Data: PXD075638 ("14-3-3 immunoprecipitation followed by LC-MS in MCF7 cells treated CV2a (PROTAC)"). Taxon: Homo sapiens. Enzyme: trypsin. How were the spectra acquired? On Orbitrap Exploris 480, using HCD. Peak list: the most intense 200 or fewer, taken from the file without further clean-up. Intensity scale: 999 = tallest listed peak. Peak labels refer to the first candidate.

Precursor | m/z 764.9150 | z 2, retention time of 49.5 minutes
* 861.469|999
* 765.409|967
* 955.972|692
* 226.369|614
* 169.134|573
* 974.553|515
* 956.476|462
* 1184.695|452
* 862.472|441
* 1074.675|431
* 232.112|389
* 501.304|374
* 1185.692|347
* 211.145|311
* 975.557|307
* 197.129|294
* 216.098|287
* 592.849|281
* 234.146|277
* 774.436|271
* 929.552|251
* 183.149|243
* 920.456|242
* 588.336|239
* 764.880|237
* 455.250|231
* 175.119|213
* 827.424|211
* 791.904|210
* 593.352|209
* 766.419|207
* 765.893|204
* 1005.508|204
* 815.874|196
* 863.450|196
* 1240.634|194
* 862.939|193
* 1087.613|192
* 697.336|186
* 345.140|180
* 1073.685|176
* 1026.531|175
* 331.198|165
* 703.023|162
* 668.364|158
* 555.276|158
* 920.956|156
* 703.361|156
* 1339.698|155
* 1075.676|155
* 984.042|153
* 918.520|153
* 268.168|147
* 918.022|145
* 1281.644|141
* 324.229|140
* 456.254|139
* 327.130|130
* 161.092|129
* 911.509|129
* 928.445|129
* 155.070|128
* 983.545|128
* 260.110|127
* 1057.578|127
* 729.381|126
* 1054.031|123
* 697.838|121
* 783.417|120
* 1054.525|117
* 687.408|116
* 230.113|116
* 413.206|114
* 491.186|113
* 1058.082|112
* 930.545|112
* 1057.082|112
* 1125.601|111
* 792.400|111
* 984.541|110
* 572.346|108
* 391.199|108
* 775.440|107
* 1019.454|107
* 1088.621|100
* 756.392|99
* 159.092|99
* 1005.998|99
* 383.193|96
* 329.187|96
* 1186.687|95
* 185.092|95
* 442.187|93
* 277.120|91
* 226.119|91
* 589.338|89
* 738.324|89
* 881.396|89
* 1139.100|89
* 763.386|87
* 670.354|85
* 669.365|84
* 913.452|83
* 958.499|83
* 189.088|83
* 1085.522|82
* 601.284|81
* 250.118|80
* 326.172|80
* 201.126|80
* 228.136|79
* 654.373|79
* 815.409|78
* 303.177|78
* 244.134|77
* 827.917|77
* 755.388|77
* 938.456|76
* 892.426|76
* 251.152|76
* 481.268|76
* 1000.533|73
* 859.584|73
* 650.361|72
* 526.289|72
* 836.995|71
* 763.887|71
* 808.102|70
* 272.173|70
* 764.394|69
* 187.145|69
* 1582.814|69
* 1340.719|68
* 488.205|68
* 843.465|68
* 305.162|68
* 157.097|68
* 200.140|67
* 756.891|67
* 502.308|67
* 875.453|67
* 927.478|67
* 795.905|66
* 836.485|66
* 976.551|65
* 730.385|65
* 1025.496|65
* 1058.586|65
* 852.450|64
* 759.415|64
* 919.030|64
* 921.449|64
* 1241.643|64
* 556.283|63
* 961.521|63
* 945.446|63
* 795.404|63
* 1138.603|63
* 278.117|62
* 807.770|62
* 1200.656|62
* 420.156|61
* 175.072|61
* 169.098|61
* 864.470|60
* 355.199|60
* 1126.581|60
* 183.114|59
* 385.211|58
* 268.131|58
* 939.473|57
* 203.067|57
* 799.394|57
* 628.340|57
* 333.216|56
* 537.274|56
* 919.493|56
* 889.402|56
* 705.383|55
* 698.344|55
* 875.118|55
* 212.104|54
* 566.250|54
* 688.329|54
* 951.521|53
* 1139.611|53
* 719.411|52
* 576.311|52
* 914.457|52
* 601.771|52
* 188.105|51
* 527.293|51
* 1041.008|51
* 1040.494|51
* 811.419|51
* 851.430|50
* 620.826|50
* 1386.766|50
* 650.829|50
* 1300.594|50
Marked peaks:
234.146	y2
333.216	y3
501.304	y5
588.336	y6
687.408	y7
774.436	y8
861.469	y9
974.553	y10
1184.695	y12
592.849	y12^2
650.361	y13^2
1386.766	y14
230.113	b3
345.140	b4
442.187	b5
555.276	b6
668.364	b7
755.388	b8
843.465	y9-H2O
212.104	b3-H2O
327.130	b4-H2O
537.274	b6-H2O
756.392	p-NH3^2
268.168	internal-PAV
324.229	internal-PLL
326.172	internal-DPL
355.199	internal-VSPA
413.206	internal-SDPL
502.308	y5 iso1
556.283	b6 iso1
589.338	y6 iso1
593.352	y12^2 iso1
669.365	b7 iso1
756.891	p-NH3^2 iso1
775.440	y8 iso1
862.472	y9 iso1
975.557	y10 iso1
976.551	y10 iso2
1185.692	y12 iso1
1186.687	y12 iso2
Peptide matches:
1) AASDPLLSSVSPAVSK (confidence 99%)
Molecular formula: C66H113N17O24
Calculated mass: 1527.8144 Da
Mass error: +0.7 ppm
Intensity explained: 27%
Bonds covered: 12 of 15
From protein: Transcription factor E3 (TFE3, P19532)
Residues: 546-561
Species: Homo sapiens
Order not fixed by the main ion series: P12-A13, S15-K16